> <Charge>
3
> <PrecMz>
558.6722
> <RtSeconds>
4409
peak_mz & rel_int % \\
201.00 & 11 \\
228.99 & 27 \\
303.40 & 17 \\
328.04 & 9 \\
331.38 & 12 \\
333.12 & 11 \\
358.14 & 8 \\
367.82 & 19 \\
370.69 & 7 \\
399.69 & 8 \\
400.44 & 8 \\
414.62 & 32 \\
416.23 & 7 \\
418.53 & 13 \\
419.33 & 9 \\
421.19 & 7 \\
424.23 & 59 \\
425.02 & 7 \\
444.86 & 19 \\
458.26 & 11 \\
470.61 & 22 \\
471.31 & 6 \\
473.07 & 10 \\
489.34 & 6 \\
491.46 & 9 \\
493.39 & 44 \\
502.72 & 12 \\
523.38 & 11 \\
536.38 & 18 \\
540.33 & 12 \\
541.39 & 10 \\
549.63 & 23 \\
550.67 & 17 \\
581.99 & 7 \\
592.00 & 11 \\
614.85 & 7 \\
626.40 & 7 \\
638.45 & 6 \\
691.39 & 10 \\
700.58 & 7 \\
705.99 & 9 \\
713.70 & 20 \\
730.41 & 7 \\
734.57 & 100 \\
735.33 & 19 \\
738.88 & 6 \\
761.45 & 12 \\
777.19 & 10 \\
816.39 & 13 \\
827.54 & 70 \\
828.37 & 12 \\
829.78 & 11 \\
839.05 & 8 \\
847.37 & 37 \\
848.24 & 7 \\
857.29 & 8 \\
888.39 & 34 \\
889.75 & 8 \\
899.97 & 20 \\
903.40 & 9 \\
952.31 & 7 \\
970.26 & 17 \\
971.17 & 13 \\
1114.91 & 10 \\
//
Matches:
1. PVGPAALQLPVALNSVK (0.90)
Precursor mass error: +4.3 ppm; Matched intensity: 41%; Backbone bonds with an ion: 5 of 16; Organism: Homo sapiens; Observed mass: 1672.995 Da
Peak labels:
ion	m/z
y3 or b4-H2O	333.12
b8 2+	367.82
y8 2+	414.62
b9 2+	424.23
b10 2+	473.07
b6	493.39
b15-H2O 2+	705.99
b8	734.57
y8	827.54
y8 isotope	828.37
b9	847.37
b9 isotope	848.24
b12	1114.91

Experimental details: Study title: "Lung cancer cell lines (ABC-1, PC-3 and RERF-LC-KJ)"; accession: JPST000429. organism=Homo sapiens. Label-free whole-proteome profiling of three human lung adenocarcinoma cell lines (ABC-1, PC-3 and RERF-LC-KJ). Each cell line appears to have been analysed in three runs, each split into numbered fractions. Experimental condition: strain: ABC-1; material: cells; health: lung adenocarcinoma. Protease for the digest: trypsin. Which instrument and fragmentation? LTQ Orbitrap and CID. MS2 resolution: low (0.5 m/z tolerance).